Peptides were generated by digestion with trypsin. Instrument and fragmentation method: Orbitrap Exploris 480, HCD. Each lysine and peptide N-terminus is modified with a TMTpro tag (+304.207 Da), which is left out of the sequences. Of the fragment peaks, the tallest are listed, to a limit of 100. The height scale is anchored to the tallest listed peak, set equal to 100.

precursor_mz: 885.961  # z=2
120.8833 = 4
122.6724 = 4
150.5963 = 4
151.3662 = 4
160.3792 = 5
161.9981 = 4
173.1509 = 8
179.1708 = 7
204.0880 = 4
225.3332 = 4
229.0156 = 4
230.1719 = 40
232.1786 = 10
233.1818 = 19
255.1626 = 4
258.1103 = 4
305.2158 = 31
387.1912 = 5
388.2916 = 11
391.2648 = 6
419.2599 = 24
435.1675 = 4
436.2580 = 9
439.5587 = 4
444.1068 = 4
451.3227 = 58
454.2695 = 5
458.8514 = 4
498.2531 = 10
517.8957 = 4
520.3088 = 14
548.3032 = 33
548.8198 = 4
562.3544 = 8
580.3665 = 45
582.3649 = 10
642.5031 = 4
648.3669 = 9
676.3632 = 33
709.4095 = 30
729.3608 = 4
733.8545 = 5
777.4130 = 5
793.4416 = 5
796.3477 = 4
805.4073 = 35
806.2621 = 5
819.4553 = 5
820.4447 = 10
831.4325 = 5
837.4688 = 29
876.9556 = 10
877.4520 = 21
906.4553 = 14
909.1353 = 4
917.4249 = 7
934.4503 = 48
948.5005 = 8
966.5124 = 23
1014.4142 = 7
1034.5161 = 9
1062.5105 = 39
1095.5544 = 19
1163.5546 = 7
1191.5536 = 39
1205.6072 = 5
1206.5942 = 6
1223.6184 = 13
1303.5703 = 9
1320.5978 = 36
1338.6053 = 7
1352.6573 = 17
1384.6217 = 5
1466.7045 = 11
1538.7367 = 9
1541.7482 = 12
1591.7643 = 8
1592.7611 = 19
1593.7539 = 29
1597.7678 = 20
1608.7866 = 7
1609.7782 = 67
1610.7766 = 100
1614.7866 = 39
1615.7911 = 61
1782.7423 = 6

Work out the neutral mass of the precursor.
From (m/z − 1.00728) × 2 we get 1769.907 Da.

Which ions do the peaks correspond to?
258.1103 is int EQ | 305.2158 is cleaved tag | 391.2648 is a1 | 419.2599 is b1 | 451.3227 is y1 | 520.3088 is a2 | 548.3032 is b2 | 562.3544 is y2-H2O | 580.3665 is y2 | 648.3669 is a3 | 676.3632 is b3 | 709.4095 is y3 | 777.4130 is a4 | 805.4073 is b4 | 819.4553 is y4-H2O | 820.4447 is y4-NH3 | 837.4688 is y4 | 876.9556 is precursor-H2O^2+ | 877.4520 is precursor-NH3^2+ | 906.4553 is a5 | 917.4249 is b5-NH3 | 934.4503 is b5 | 948.5005 is y5-H2O | 966.5124 is y5 | 1034.5161 is a6 | 1062.5105 is b6 | 1095.5544 is y6 | 1163.5546 is a7 | 1191.5536 is b7 | 1205.6072 is y7-H2O | 1206.5942 is y7-NH3 | 1223.6184 is y7 | 1303.5703 is b8-NH3 | 1320.5978 is b8 | 1352.6573 is y8

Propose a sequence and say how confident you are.
NEQEEQEEK
Reliability: very strong, 99%
Not ruled out: none in contention

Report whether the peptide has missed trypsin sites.
Missed sites: 0.